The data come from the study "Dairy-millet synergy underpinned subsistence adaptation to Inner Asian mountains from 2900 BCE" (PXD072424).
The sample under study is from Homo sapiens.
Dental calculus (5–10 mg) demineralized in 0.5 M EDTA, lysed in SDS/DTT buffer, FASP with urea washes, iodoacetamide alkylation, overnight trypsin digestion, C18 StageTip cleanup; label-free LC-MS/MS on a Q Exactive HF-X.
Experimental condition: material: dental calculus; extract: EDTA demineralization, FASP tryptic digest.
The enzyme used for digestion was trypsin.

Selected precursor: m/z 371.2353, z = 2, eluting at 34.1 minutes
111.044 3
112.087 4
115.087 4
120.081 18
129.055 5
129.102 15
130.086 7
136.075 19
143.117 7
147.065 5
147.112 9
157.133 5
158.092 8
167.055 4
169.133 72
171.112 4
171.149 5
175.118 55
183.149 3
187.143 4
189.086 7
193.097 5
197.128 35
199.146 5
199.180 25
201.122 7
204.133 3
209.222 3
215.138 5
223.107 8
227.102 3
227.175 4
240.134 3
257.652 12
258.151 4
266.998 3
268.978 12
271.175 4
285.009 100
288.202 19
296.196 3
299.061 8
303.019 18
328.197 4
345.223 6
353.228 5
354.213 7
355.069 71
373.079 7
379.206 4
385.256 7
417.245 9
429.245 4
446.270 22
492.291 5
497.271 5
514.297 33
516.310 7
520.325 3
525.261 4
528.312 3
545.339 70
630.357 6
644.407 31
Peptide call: PVVTGIR, probability 0.99
Mods: none
Calculated monoisotopic mass: 740.4545 Da
Matched intensity: 39%
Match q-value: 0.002
Protein match: Collagen alpha-2(V) chain (COL5A2, P05997)
Position in protein: 122-128
Organism: Homo sapiens
Measured neutral mass: 740.456 Da
Residues the ladder does not order: none
Identified fragments: imm. R-NH3 112.087, y1-NH3 158.092, a2 169.133, y1 175.118, b2 197.128, y2-NH3 271.175, y2 288.202, b3 296.196, y3-NH3 328.197, y3 345.223, y4-NH3 429.245, y4 446.270, y5-NH3 528.312, y5 545.339, y6 644.407